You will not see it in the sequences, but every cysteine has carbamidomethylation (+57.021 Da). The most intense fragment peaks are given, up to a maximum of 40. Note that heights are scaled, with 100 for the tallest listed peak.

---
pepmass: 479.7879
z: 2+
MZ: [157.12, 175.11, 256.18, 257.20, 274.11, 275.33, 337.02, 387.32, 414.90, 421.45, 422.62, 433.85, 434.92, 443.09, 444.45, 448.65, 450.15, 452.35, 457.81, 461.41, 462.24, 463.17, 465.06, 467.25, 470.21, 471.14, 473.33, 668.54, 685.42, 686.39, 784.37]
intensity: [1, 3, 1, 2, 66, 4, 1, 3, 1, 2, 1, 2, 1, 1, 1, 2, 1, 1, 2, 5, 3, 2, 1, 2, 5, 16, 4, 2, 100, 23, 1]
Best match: QK[+15.9949]LSVP[+15.9949]VR (prob. 0.60)
Assigned peaks:
y1: 175.11
y2: 274.11
y3: 387.32
b4: 473.33
b6: 685.42

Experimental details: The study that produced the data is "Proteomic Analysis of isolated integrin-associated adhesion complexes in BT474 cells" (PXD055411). The sample under study is from Homo sapiens. Sample conditions: strain: BT474; material: isolated integrin-associated adhesion complexes. Acquisition instrument: LTQ FT. Fragment tolerance: 0.5 m/z.